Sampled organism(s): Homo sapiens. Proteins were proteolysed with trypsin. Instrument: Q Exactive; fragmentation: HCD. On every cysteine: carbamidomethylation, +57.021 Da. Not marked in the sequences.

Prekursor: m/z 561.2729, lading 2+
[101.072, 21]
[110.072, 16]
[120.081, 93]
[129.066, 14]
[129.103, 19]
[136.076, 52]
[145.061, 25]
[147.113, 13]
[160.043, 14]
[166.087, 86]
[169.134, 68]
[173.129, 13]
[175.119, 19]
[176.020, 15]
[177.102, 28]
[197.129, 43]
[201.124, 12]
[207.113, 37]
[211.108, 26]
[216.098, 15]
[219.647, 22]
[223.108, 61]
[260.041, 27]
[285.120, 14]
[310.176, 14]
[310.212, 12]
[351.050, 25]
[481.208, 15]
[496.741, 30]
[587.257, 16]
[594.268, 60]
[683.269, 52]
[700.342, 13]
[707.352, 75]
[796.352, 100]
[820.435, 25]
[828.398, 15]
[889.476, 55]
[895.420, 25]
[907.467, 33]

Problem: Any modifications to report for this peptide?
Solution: Negative.

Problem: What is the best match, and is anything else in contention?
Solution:
- GQYHTLQAGF (0.99)

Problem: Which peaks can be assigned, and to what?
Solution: 101.072 [imm. Q], 110.072 [imm. H], 120.081 [imm. F], 136.076 [imm. Y], 166.087 [y1], 223.108 [y2], 587.257 [b5], 700.342 [b6], 828.398 [b7]

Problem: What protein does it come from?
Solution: Plakophilin-3 (PKP3, Q9Y446), residues 82 to 91.

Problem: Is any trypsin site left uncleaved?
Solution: No, none.

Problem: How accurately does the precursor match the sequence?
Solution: With a calculated m/z of 561.2724, the error comes to +1.0 ppm.

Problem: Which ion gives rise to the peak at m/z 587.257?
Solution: The peak at m/z 587.257 is the ion b5, which here means the first 5 residues (GQYHT), charge 1+.